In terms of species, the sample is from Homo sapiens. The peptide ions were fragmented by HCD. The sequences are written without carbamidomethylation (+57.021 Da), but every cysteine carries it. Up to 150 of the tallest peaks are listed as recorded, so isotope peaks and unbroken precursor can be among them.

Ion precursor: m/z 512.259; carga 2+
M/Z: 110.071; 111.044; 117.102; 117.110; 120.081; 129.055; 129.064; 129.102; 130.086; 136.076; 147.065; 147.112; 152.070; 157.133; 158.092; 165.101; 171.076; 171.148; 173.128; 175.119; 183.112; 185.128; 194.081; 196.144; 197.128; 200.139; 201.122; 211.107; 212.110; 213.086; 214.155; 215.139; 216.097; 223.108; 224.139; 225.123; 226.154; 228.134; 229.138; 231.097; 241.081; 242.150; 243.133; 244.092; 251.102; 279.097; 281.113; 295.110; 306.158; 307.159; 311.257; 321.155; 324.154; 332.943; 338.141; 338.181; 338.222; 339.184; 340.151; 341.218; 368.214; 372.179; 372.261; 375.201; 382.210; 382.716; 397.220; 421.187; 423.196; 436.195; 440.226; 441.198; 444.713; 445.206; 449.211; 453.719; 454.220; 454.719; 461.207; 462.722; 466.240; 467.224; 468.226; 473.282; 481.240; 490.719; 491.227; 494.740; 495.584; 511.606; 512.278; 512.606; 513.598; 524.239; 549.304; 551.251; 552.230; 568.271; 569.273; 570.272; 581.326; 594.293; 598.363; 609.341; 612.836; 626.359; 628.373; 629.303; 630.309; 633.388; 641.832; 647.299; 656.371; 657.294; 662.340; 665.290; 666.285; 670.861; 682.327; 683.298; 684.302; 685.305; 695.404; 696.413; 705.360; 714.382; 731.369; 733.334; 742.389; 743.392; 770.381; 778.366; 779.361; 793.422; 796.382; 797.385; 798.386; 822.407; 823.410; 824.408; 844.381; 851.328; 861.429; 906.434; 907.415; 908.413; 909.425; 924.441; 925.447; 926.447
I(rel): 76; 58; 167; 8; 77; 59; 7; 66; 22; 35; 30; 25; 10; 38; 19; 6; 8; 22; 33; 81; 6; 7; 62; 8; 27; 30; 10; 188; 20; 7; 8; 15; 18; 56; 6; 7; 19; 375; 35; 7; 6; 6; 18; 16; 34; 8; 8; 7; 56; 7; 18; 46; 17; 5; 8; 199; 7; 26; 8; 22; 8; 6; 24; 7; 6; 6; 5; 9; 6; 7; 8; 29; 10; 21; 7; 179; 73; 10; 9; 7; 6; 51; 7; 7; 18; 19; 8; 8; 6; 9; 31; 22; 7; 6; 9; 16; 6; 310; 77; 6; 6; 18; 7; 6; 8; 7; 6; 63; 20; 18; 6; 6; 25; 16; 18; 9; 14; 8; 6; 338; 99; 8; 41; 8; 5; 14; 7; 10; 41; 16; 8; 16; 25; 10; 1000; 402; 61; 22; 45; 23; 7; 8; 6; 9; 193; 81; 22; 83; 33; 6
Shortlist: {"VQLDTEYR": "firm"}
Modified residues: none
Monoisotopic mass: 1022.5033 Da
Matched intensity: 68%
Bonds covered: 7 of 7
Protein: StAR-related lipid transfer protein 7, mitochondrial (STARD7, Q9NQZ5)
Residues: 182-189
Organism: Homo sapiens
Measured neutral mass: 1022.503 Da
Peak identities:
imm. Y	136.076
y1-17	158.092
y1	175.119
a2	200.139
b2-17	211.107
b2-17 iso1	212.110
internal TE-18	213.086
internal QL-28	214.155
b2	228.134
b2 iso1	229.138
internal TE	231.097
internal QL	242.150
y2-17	321.155
y2	338.181
y2 iso1	339.184
b3	341.218
y3-18	449.211
y7-18^2	453.719
y7-18^2 iso1	454.220
y7-18^2 iso2	454.719
y7^2	462.722
y3	467.224
y3 iso1	468.226
y4-17	551.251
y4	568.271
y4 iso1	569.273
y4 iso2	570.272
y5-18	665.290
y5	683.298
y5 iso1	684.302
y5 iso2	685.305
y6-18	778.366
y6-17	779.361
y6	796.382
y6 iso1	797.385
y6 iso2	798.386
y7-18	906.434
y7-17	907.415
y7-17 iso1	908.413
y7-17 iso2	909.425
y7	924.441
y7 iso1	925.447
y7 iso2	926.447